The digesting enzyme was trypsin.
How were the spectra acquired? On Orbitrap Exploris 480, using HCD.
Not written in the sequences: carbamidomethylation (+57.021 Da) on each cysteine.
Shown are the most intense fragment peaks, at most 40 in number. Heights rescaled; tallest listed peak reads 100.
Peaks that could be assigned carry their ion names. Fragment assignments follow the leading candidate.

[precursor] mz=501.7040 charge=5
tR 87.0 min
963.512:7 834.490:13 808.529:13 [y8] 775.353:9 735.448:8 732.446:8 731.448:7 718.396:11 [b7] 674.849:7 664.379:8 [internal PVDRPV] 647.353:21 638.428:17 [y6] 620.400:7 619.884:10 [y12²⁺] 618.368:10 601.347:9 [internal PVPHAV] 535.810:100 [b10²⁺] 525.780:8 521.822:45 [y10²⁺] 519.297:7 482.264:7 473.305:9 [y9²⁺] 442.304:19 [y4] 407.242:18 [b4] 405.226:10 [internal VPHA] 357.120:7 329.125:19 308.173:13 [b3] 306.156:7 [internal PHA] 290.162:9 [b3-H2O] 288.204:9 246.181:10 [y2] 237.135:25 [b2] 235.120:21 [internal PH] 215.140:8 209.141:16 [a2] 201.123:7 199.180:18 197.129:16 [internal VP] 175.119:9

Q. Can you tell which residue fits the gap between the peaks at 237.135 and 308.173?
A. Measured gap 71.038 versus residue mass 71.037: a match to alanine (A).

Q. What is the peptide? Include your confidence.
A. HVAVPVDRPVPVPVPHAVPVPVVK
Match confidence: high, 99%

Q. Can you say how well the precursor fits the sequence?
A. A theoretical m/z of 501.7031 puts the error at +1.8 ppm.

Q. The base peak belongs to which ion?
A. m/z 535.810 = b10²⁺; the first 10 residues (HVAVPVDRPV), charge 2+.

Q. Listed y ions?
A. y2, y4, y6, y8, y9, y10 and y12.